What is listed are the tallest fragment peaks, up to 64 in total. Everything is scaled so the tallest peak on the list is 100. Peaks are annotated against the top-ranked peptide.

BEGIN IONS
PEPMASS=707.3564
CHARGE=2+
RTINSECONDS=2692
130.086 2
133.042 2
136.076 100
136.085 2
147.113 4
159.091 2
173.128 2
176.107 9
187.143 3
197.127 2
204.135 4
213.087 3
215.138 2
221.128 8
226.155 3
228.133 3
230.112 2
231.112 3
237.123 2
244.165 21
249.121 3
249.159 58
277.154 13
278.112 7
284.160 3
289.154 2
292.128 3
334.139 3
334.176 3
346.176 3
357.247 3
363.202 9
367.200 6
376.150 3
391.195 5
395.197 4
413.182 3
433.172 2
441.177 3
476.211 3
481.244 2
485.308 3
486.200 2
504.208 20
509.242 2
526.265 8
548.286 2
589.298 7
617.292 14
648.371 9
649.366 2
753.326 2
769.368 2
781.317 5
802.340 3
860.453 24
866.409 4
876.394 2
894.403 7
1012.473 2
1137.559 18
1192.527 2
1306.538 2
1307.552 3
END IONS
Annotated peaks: {"147.11": "y1", "244.17": "y2", "357.25": "y3", "485.31": "y5", "648.37": "y6", "860.45": "y8", "1137.56": "y11", "277.15": "b2", "334.18": "b3", "391.20": "b4", "130.09": "y1-NH3", "226.16": "y2-H2O", "249.16": "a2", "363.20": "a4", "213.09": "int. PD", "228.13": "int. LGG", "278.11": "int. GGY", "292.13": "int. YGA", "376.15": "int. YPD", "433.17": "int. GYPD", "504.21": "int. PDYGA", "617.29": "int. PDYGAI", "136.08": "imm Y"}
Peptide candidates:
* YLGGYPDYGAIPK	99%
Modifications: none | Formula: C68H96N14O19 | Calculated mass: 1412.6976 Da | Mass error: +0.4 ppm | Intensity explained: 71% | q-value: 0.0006 | Observed mass: 1412.698 Da | Cleavage: one end was not made by the enzyme | Residues whose order the peaks leave open: Y1-L2, P6-D7, G9-A10

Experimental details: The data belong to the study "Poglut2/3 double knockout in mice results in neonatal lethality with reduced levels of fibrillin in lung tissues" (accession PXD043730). The sample was sourced from Mus musculus. The digesting enzyme was trypsin. Mass spectrometer: Q Exactive. Fragmentation method: HCD.